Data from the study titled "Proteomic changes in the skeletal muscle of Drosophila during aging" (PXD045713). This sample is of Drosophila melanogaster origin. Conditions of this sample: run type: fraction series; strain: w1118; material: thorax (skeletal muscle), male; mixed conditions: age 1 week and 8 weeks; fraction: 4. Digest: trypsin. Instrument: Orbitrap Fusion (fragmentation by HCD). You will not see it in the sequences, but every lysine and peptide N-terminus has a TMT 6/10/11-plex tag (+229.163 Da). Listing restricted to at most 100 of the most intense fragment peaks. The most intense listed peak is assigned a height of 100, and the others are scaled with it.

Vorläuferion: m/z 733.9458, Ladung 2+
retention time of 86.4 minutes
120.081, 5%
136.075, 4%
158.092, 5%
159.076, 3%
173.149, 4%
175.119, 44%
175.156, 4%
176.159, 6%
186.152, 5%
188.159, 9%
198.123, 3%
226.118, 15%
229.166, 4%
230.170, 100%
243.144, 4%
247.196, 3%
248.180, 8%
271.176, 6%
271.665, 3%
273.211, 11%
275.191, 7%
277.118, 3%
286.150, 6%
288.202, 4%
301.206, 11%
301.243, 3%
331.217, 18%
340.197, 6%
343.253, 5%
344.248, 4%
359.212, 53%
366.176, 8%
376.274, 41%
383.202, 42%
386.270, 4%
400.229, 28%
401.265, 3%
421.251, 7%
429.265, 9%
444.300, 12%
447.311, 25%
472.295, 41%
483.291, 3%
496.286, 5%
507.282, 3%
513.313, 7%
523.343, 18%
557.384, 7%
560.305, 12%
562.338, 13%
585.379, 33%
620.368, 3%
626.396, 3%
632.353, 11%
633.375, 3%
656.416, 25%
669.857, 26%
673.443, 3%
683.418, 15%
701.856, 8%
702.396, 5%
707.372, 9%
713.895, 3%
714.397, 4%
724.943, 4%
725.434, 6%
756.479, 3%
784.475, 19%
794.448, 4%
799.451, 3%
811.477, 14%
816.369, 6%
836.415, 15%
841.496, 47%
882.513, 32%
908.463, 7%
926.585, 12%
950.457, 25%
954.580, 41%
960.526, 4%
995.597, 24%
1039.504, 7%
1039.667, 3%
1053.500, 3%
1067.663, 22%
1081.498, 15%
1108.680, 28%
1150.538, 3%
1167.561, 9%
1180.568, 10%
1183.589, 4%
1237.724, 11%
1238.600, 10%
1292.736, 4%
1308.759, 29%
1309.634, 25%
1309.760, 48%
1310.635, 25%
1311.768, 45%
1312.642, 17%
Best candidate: ELLAQGLLPQR, 0.99
Modified residues: only the fixed ones | Molecular formula: C63[13C]4H116N17[15N]O18 | Calculated monoisotopic mass: 1465.8820 Da | Intensity explained: 52% | Observed mass: 1465.877 Da
Fragment ions: 230.170 cleaved tag | 359.212 b1 | 841.496 b6 | 175.119 y1 | 383.202 y3-17 | 472.295 b2 | 954.580 b7 | 585.379 b3 | 882.513 y8 | 1108.680 y10 | 400.229 y3 | 656.416 b4 | 995.597 y9 | 1067.663 b8 | 784.475 b5 | 331.217 a1 | 226.118 internal PQ | 683.418 y6 | 811.477 y7 | 444.300 a2 | 926.585 a7 | 557.384 a3 | 513.313 y4 | 725.434 p-17^2 | 286.150 y2-17 | 158.092 y1-17 | 496.286 y4-17 | 724.943 p-18^2 | 794.448 y7-17 | 756.479 a5 | 1039.667 a8 | 626.396 y5 | 198.123 internal PQ-28
Probably mixed in: AQMFENMVIR/2 at m/z 734.38, with 288.202 y2 | 429.265 b2 | 560.305 b3 | 632.353 y5 | 707.372 b4 | 836.415 b5 | 908.463 y7 | 950.457 b6 | 1039.504 y8 | 1081.498 b7 | 1167.561 y9 | 1180.568 b8